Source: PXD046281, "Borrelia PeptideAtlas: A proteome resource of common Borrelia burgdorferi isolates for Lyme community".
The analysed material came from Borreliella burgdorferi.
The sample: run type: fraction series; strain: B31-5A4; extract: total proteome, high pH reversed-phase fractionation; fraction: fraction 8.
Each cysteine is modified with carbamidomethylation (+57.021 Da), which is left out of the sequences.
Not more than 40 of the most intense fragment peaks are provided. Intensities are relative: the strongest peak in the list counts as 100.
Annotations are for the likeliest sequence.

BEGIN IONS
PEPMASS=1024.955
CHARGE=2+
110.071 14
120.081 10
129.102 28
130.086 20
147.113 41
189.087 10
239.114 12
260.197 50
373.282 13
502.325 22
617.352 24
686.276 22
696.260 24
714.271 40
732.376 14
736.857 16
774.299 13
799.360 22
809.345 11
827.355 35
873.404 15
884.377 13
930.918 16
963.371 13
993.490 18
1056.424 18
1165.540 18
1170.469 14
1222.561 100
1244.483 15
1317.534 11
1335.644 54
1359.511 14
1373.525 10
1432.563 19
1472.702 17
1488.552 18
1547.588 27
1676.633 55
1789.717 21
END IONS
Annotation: y1 = 147.113, y2 = 260.197, y3 = 373.282, y4 = 502.325, y5 = 617.352, y6 = 732.376, y8 = 993.490, y10 = 1165.540, y11 = 1222.561, y12 = 1335.644, y13 = 1472.702, y13(2+) = 736.857, y16(2+) = 873.404, y17(2+) = 930.918, b2 = 189.087, b7 = 714.271, b8 = 827.355, b9 = 884.377, b11 = 1056.424, b12 = 1170.469, b13 = 1317.534, b14 = 1432.563, b15 = 1547.588, b15(2+) = 774.299, b16 = 1676.633, b17 = 1789.717, y1-H2O = 129.102, y1-NH3 = 130.086, b7-H2O = 696.260, b8-H2O = 809.345, a7 = 686.276, a8 = 799.360, internal TH = 239.114, Imm-H = 110.071, Imm-F = 120.081
Peptide call: STN(deam)GDTHLGGDNFDDEIIK, probability 0.99
Formula: C85H129N23O36
Theoretical neutral mass: 2047.8971 Da
Explained intensity: 92%
Bonds covered: 14 of 18
Order taken from the database: S1-T2, G4-T6, G10-D11